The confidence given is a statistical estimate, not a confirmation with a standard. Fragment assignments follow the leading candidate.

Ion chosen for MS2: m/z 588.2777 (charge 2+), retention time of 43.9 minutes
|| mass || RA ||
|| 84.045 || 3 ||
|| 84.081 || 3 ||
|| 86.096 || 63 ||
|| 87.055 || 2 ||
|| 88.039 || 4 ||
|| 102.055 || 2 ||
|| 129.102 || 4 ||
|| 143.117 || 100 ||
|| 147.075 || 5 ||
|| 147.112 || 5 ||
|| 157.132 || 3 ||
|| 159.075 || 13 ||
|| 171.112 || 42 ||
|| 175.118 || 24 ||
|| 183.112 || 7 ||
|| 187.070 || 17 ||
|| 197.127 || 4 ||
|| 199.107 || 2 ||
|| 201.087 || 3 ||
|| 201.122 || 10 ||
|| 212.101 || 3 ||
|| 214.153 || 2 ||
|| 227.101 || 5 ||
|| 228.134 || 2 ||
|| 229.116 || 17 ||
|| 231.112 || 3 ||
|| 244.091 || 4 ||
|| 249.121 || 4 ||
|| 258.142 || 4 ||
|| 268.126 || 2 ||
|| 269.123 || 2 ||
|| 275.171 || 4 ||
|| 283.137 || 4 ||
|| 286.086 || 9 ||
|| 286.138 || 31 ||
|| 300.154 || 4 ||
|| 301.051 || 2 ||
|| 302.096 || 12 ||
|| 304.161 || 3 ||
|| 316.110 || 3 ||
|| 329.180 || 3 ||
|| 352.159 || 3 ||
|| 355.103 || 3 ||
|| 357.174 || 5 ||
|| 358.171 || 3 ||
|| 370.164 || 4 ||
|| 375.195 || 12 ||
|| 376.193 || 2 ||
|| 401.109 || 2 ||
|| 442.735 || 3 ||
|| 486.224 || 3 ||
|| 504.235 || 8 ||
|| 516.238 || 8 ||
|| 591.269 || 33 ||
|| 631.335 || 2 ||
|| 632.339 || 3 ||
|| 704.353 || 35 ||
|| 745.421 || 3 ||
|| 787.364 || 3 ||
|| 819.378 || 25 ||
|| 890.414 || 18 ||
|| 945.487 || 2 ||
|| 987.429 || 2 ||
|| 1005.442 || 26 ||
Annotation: 175.118 y1 +R, 304.161 y2 +E, 375.195 y3 +A, 504.235 y4 +E, 591.269 y5 +S, 704.353 y6 +L, 819.378 y7 +D, 890.414 y8 +A, 1005.442 y9 +D, 171.112 b2 +GL, 286.138 b3 +D, 357.174 b4 +A, 358.171 y3-NH3, 486.224 y4-H2O, 987.429 y9-H2O, 268.126 b3-H2O, 143.117 a2, 258.142 a3, 329.180 a4, 159.075 internal-DA-CO, 183.112 internal-LS-H2O, 187.070 internal-DA, 201.087 internal-EA, 201.122 internal-LS, 229.116 internal-LD, 300.154 internal-LDA, 302.096 internal-DAD, 84.045 immonium E-H2O, 86.096 immonium L/I, 88.039 immonium D, 102.055 immonium E
Putative peptide: GLDADLSEAER, probability 99%
Molecular formula: C47H78N14O21
Theoretical neutral mass: 1174.5466 Da
Precursor mass error: -4.9 ppm
Share of listed intensity explained: 82%
Bond coverage: 9 of 10
Organism: Nitrospira moscoviensis
Precursor neutral mass: 1174.541 Da

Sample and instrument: The sample was obtained from Nitrospira moscoviensis. Recorded for this sample: run type: fraction series; strain: M-1; genome: NZ_CP011801.1; material: cells; medium: NOB mineral salts medium with nitrite; setting: membrane bioreactor, steady state; extract: soluble protein fraction, high pH reversed-phase fractionated; fraction: high pH fraction 1. The sample was digested using trypsin. Tandem mass spectra were obtained on Q Exactive.